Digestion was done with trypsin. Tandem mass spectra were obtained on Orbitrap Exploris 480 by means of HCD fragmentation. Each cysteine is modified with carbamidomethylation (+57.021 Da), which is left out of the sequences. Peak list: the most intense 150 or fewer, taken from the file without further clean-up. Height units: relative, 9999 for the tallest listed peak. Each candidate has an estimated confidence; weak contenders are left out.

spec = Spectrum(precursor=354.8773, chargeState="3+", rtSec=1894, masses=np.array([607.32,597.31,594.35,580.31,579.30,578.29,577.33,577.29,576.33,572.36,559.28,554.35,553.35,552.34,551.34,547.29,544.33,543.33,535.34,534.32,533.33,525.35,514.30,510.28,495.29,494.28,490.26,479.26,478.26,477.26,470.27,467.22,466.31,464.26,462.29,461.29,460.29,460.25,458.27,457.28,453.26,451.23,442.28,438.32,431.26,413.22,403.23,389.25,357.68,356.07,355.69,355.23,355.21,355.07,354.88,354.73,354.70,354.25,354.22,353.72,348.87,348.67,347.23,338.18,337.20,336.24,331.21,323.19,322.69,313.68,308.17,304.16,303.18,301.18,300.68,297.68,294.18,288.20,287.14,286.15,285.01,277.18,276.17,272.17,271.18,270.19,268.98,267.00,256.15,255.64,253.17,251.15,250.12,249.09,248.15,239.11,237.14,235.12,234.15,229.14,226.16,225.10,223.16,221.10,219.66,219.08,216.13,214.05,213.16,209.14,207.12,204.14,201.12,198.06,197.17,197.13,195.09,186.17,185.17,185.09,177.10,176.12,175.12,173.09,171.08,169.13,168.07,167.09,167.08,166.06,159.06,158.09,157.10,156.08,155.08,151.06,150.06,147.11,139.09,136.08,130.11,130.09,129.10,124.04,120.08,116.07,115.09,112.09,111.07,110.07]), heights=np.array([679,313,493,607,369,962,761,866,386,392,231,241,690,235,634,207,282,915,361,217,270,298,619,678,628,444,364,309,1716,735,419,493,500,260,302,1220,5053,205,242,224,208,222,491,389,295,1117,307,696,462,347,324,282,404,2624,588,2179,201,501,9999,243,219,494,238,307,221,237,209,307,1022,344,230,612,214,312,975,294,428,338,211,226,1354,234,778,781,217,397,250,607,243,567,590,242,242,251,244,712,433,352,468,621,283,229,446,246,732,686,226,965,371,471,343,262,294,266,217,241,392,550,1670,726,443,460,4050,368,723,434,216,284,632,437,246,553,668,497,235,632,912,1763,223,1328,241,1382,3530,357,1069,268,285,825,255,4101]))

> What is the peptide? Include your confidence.
1) LRPVSPHTR - 99%

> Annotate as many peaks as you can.
imm(H) 110.07
imm(H) M+1 111.07
imm(R-NH3) 112.09
y1-NH3 158.09
y1 175.12
y1 M+1 176.12
y3^2 207.12
b2-NH3 253.17
y4^2 255.64
y4^2 M+1 256.15
b2 270.19
y2 276.17
b5^2 277.18
precursor-H2O^3 348.87
precursor^3 354.88
precursor^3 M+1 355.21
y3 413.22
a4 438.32
b4 466.31
y4 510.28
a5 525.35
b5-H2O 535.34
b5 553.35
b5 M+1 554.35
y5 597.31